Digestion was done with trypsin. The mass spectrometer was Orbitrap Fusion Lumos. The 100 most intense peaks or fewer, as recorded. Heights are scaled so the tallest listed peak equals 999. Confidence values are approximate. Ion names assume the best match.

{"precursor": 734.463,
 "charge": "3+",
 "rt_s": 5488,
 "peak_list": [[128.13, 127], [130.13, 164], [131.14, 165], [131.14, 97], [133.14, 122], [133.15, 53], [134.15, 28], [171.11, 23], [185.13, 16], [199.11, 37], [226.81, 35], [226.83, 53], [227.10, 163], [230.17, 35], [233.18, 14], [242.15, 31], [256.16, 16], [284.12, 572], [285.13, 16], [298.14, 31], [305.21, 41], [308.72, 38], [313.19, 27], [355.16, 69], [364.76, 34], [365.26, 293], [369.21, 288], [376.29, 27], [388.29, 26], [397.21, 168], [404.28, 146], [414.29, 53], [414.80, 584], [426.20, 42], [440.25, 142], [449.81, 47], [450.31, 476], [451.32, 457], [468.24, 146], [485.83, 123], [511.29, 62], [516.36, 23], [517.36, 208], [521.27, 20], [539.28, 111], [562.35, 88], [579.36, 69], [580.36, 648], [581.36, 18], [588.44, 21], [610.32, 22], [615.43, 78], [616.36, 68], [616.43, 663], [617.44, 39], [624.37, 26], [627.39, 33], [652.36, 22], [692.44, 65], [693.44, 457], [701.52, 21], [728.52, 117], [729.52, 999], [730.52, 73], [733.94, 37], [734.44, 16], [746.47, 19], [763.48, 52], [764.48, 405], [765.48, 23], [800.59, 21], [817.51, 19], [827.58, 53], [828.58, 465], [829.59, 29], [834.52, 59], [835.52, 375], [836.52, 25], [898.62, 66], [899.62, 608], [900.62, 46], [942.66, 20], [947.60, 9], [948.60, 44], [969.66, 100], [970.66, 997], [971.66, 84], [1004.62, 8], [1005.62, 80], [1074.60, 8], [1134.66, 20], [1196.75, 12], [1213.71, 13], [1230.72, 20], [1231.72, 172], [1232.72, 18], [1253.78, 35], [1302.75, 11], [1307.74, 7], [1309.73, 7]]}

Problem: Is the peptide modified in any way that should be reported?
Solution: Yes, modified as follows: a TMTpro tag on the N-terminus and a TMTpro tag on K16.

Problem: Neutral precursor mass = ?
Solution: 2200.367 Da, found by subtracting 1.00728 from the m/z and multiplying the difference by 3.

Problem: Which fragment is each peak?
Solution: {"580.36": "y2", "693.44": "y3", "764.48": "y4", "835.52": "y5", "948.60": "y6", "1005.62": "y7", "1134.66": "y8", "1231.72": "y9", "616.36": "y9++", "1302.75": "y10", "404.28": "b1", "517.36": "b2", "616.43": "b3", "729.52": "b4", "828.58": "b5", "899.62": "b6", "970.66": "b7", "1196.75": "b9", "1253.78": "b10", "562.35": "y2-H2O", "746.47": "y4-H2O", "817.51": "y5-H2O", "1213.71": "y9-H2O", "376.29": "a1", "588.44": "a3", "701.52": "a4", "800.59": "a5", "942.66": "a7", "171.11": "VA internal", "185.13": "IA internal", "199.11": "PE-CO internal", "227.10": "PE internal", "242.15": "VAA internal", "256.16": "IAA internal", "284.12": "PEG internal", "298.14": "APE internal", "313.19": "GIAA internal", "355.16": "APEG internal", "397.21": "PEGI internal", "468.24": "PEGIA internal", "539.28": "PEGIAA internal", "305.21": "intact tag", "128.13": "reporter ion", "130.13": "reporter ion", "131.14": "reporter ion", "131.14": "reporter ion", "133.14": "reporter ion", "133.15": "reporter ion", "134.15": "reporter ion", "285.13": "PEG internal 13C", "581.36": "y2 13C", "617.44": "b3 13C", "730.52": "b4 13C", "765.48": "y4 13C", "829.59": "b5 13C", "836.52": "y5 13C", "900.62": "b6 13C", "971.66": "b7 13C", "1232.72": "y9 13C"}

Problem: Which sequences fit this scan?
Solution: [TMTpro]-VLVLVAAPEGIAALEK[TMTpro]
Estimated confidence: confident